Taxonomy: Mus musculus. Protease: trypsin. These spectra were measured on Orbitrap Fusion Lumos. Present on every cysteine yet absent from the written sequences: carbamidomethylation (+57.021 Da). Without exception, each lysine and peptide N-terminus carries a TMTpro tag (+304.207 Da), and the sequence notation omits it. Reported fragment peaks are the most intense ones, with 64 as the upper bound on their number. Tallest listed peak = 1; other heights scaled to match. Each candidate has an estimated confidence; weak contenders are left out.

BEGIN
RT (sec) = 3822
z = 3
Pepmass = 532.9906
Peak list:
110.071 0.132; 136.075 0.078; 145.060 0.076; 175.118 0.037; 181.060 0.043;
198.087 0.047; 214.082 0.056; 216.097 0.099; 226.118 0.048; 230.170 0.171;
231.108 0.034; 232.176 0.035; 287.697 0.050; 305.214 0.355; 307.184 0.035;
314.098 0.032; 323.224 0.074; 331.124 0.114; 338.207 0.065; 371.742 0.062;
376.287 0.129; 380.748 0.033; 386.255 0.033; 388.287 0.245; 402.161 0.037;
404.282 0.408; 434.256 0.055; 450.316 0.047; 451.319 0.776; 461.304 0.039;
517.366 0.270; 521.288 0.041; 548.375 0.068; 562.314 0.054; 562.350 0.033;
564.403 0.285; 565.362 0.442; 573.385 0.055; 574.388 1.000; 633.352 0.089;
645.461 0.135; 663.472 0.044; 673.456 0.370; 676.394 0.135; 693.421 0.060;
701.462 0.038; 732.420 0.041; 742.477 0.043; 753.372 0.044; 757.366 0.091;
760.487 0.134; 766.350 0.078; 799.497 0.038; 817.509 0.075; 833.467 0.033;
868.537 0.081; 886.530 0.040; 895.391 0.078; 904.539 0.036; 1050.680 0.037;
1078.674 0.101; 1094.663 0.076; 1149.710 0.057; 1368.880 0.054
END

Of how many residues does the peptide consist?
It contains 10 residues.

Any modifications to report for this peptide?
Negative.

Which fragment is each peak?
m/z 451.319: y1
m/z 565.362: y2
m/z 693.421: y3
m/z 404.282: b1
m/z 517.366: b2
m/z 574.388: b3
m/z 673.456: b4
m/z 760.487: b5
m/z 817.509: b6
m/z 904.539: b7
m/z 676.394: y3-NH3
m/z 742.477: b5-H2O
m/z 799.497: b6-H2O
m/z 886.530: b7-H2O
m/z 376.287: a1
m/z 645.461: a4
m/z 145.060: int SG
m/z 198.087: int SQ-H2O
m/z 216.097: int SQ
m/z 305.214: intact tag

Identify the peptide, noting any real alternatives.
1. VLGVSGSQNK	0.99

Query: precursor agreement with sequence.
Computed m/z 532.9903, giving +0.5 ppm error.

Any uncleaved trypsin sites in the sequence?
No missed cleavages.